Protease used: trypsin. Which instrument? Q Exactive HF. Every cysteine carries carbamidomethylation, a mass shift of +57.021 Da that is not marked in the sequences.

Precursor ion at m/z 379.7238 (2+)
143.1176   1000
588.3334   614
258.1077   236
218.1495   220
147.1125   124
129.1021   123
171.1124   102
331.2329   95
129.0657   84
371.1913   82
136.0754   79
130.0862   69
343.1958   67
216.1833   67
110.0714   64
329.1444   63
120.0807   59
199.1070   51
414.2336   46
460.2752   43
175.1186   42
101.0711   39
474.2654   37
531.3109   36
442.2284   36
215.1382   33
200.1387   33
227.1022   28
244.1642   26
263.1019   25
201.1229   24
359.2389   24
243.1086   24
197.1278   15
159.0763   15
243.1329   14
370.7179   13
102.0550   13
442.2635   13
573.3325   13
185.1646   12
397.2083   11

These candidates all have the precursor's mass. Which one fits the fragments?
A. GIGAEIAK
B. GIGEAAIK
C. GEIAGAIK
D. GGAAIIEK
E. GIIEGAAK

A
Matches (b and y ions) = 7 for A, 5 for B, 3 for C, 1 for D and 4 for E.

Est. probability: 99%
Identified fragments:
y1: 147.1125
y2: 218.1495
y3: 331.2329
y4: 460.2752
y5: 531.3109
y6: 588.3334
b2: 171.1124
y1-H2O: 129.1021
y1-NH3: 130.0862
y2-NH3: 201.1229
y4-H2O: 442.2635
a2: 143.1176
a3: 200.1387
precursor-H2O(2+): 370.7179
int(GA-CO): 101.0711
int(GA): 129.0657
int(EI-CO): 215.1382
int(EI): 243.1329
int(GAE): 258.1077
int(IGAE): 371.1913
E immonium: 102.0550